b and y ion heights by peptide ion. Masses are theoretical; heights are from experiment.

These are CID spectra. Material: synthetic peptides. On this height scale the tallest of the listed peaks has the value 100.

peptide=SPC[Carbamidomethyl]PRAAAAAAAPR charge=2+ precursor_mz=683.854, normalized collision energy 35
272.172;7 <y2>
343.209;3 <y3>
345.123;3 <b3>
414.246;5 <y4>
441.716;4 <b9 2+>
442.175;2 <b4>
463.270;2 <y10 2+>
477.235;9 <b10 2+>
485.283;6 <y5>
511.796;34 <y11 2+>
512.753;6 <b11 2+>
548.272;1 <b12 2+>
556.320;10 <y6>
591.812;17 <y12 2+>
596.798;3 <b13 2+>
598.277;10 <b5>
627.357;12 <y7>
640.338;12 <y13 2+>
669.314;100 <b6>
698.394;14 <y8>
740.351;2 <b7>
769.432;29 <y9>
811.388;3 <b8>
882.425;3 <b9>
925.533;2 <y10>
953.462;8 <b10>
1022.585;2 <y11>
1024.499;15 <b11>
1095.536;49 <b12>
1192.589;7 <b13>

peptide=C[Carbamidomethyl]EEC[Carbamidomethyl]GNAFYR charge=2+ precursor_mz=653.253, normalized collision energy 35
290.081;36 <b2>
338.182;35 <y2>
419.123;33 <b3>
444.195;3 <y7 2+>
485.251;54 <y3>
508.716;2 <y8 2+>
556.288;30 <y4>
573.238;2 <y9 2+>
579.154;18 <b4>
636.175;12 <b5>
670.331;15 <y5>
727.352;62 <y6>
750.218;7 <b6>
821.255;15 <b7>
887.383;75 <y7>
968.324;9 <b8>
1016.425;100 <y8>
1131.387;10 <b9>
1145.468;3 <y9>

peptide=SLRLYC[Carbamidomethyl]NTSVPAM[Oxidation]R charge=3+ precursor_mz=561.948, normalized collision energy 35
245.626;19 <y4 2+>
295.160;3 <y5 2+>
389.200;2 <y7 2+>
393.191;2 <y3>
397.205;2 <b6 2+>
454.226;2 <b7 2+>
470.309;1 <b4>
490.244;98 <y4>
504.750;16 <b8 2+>
526.237;4 <y9 2+>
548.266;11 <b9 2+>
589.313;100 <y5>
597.800;37 <b10 2+>
633.372;2 <b5>
676.345;18 <y6>
742.361;1 <y12 2+>
777.392;2 <y7>
793.403;2 <b6>
907.445;3 <b7>
1008.493;1 <b8>
1095.525;2 <b9>
1194.594;4 <b10>

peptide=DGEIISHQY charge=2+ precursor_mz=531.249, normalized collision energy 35
173.056;6 <b2>
182.081;6 <y1>
302.098;52 <b3>
310.140;11 <y2>
380.703;2 <y6 2+>
415.182;73 <b4>
440.712;3 <b8 2+>
445.224;4 <y7 2+>
447.199;20 <y3>
473.735;2 <y8 2+>
534.231;2 <y4>
615.298;13 <b6>
647.315;100 <y5>
752.357;9 <b7>
760.399;44 <y6>
880.416;14 <b8>
889.441;1 <y7>

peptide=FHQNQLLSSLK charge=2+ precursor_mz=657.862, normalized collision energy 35
260.197;3 <y2>
285.135;57 <b2>
347.229;6 <y3>
413.193;17 <b3>
434.261;17 <y4>
441.235;2 <b7 2+>
527.236;3 <b4>
528.267;2 <b9 2+>
547.345;11 <y5>
584.809;54 <b10 2+>
768.379;9 <b6>
788.488;7 <y7>
881.463;14 <b7>
902.531;40 <y8>
968.495;4 <b8>
1030.589;100 <y9>
1055.527;2 <b9>
1167.648;2 <y10>
1168.611;4 <b10>

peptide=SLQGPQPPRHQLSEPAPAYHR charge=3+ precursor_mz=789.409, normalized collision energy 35
312.178;2 <y2>
322.169;1 <y5 2+>
329.182;2 <b3>
357.688;2 <y6 2+>
386.203;2 <b4>
406.214;6 <y7 2+>
470.735;2 <y8 2+>
475.241;2 <y3>
481.264;1 <b9 2+>
483.256;2 <b5>
514.251;1 <y9 2+>
546.278;2 <y4>
549.794;4 <b10 2+>
570.793;2 <y10 2+>
611.315;8 <b6>
613.823;12 <b11 2+>
634.823;3 <y11 2+>
643.331;15 <y5>
670.365;30 <b12 2+>
703.352;5 <y12 2+>
708.367;3 <b7>
714.368;27 <y6>
778.402;39 <b14 2+>
781.403;9 <y13 2+>
811.421;62 <y7>
826.929;5 <b15 2+>
829.929;9 <y14 2+>
862.447;11 <b16 2+>
878.456;100 <y15 2+>
910.974;1 <b17 2+>
940.464;6 <y8>
942.485;5 <y16 2+>
946.492;2 <b18 2+>
961.521;4 <b9>
991.011;44 <y17 2+>
1019.522;80 <y18 2+>
1027.496;18 <y9>
1028.024;10 <b19 2+>
1083.551;13 <y19 2+>
1096.553;7 <b20 2+>
1098.580;4 <b10>
1140.580;8 <y10>
1268.638;2 <y11>
1555.798;2 <b14>

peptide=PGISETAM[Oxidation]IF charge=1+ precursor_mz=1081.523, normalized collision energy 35
355.198;3 <b4>
484.240;12 <b5>
585.288;15 <b6>
656.325;17 <b7>
803.360;44 <b8>
814.365;2 <y7>
916.444;100 <b9>
927.449;1 <y8>
984.471;1 <y9>

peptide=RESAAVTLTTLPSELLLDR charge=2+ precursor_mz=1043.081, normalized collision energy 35
373.183;3 <b3>
403.230;2 <y3>
444.220;3 <b4>
465.256;3 <b9 2+>
515.257;6 <b5>
516.314;3 <y4>
528.308;3 <y9 2+>
572.322;3 <b11 2+>
614.326;8 <b6>
620.848;3 <b12 2+>
629.398;25 <y5>
664.364;2 <b13 2+>
685.898;3 <y12 2+>
715.373;8 <b7>
728.886;6 <b14 2+>
736.422;14 <y13 2+>
758.441;6 <y6>
785.956;3 <y14 2+>
821.475;6 <y15 2+>
828.457;34 <b8>
841.970;6 <b16 2+>
845.473;11 <y7>
898.512;6 <b17 2+>
900.509;15 <y17 2+>
929.505;17 <b9>
942.525;28 <y8>
956.025;9 <b18 2+>
965.031;8 <y18 2+>
1030.553;17 <b10>
1055.609;11 <y9>
1143.637;49 <b11>
1156.657;18 <y10>
1240.690;9 <b12>
1257.705;25 <y11>
1327.722;3 <b13>
1370.789;12 <y12>
1456.764;42 <b14>
1471.837;22 <y13>
1569.848;6 <b15>
1570.905;11 <y14>
1641.942;8 <y15>
1682.932;5 <b16>
1712.979;5 <y16>
1796.016;3 <b17>
1800.011;11 <y17>
1911.043;100 <b18>
1929.054;22 <y18>